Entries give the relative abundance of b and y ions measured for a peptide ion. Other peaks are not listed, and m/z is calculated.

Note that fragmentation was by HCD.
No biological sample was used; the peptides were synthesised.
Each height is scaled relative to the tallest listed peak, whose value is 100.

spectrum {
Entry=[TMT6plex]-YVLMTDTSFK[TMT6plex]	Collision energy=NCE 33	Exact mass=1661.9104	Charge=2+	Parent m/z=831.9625
Peak m/z;abundance;Annotation
376.276;50;y1
393.234;100;b1
492.302;93;b2
523.344;21;y2
605.386;71;b3
610.376;21;y3
711.424;71;y4
736.427;36;b4
826.451;21;y5
837.474;14;b5
927.498;36;y6
952.501;43;b6
1058.539;36;y7
1171.623;36;y8
1270.691;21;y9
}

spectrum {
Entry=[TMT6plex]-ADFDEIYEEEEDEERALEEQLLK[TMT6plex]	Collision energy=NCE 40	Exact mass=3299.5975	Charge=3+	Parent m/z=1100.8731
Peak m/z;abundance;Annotation
301.207;26;b1
376.276;64;y1
416.234;89;b2
489.360;33;y2
563.303;12;b3
602.444;19;y3
664.909;12;y9++
678.330;100;b4
729.430;18;y10++
730.502;15;y4
793.951;23;y11++
807.372;95;b5
851.465;10;y12++
859.545;16;y5
915.986;5;y13++
920.456;59;b6
980.507;5;y14++
988.588;14;y6
1045.029;3;y15++
1064.955;6;b15++
1083.520;25;b7
1109.550;4;y16++
1172.709;21;y8
1191.082;7;y17++
1212.562;23;b8
1221.537;6;b18++
1247.624;5;y18++
1286.058;4;b19++
1341.605;17;b9
1369.658;4;y20++
1443.193;5;y21++
1470.647;10;b10
1500.706;3;y22++
1599.690;6;b11
1714.717;8;b12
1843.760;3;b13
}

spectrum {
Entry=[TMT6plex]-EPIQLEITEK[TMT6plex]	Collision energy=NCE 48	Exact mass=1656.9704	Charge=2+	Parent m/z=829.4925
Peak m/z;abundance;Annotation
359.213;100;b1
376.276;44;y1
456.266;44;b2
505.318;16;y2
569.350;20;b3
606.366;26;y3
697.408;26;b4
719.450;13;y4
810.492;7;b5
848.493;5;y5
939.535;7;b6
961.577;3;y6
1089.635;1;y7
}

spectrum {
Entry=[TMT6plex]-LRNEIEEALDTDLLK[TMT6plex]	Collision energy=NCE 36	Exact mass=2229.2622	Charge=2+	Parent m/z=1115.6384
Peak m/z;abundance;Annotation
343.254;20;b1
376.276;100;y1
489.360;37;y2
499.355;10;b2
557.309;3;b7++
592.827;7;b8++
602.444;65;y3
613.398;7;b3
706.883;10;b10++
717.471;6;y4
742.441;18;b4
814.920;29;b12++
818.518;53;y5
871.462;9;b13++
933.545;9;y6
984.568;40;b6
1046.630;6;y7
1113.610;17;b7
1117.667;12;y8
1184.647;8;b8
1246.709;8;y9
1297.731;6;b9
1412.758;61;b10
1628.833;34;b12
}